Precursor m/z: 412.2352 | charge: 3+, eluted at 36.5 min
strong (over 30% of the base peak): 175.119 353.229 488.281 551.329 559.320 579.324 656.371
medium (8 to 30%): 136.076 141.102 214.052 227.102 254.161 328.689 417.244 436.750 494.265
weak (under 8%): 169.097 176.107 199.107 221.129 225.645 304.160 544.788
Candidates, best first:
1. RPVPEPAALER | firm
Modifications: none | Chemical formula: C54H91N17O16 | Calculated monoisotopic mass: 1233.6830 Da | Mass error: +0.6 ppm | Backbone bonds with an ion: 9 of 10 | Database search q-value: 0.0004 | Precursor neutral mass: 1233.684 Da | Stretches of unproven order: R1-P2
Peak assignments: 175.119 y1, 304.160 y2, 417.244 y3, 488.281 y4, 559.320 y5, 656.371 y6, 328.689 y6++, 254.161 b2, 353.229 b3, 225.645 b4++, 579.324 b5, 551.329 a5, 141.102 internal-PA-CO, 169.097 internal-PA, 199.107 internal-PE-CO, 227.102 internal-PE

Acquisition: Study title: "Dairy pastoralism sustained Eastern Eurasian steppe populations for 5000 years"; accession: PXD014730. The sample: organism: Homo sapiens (ancient); material: dental calculus; extract: demineralized, SP3 protein extraction. Digestion protease: trypsin. Instrument | Q Exactive.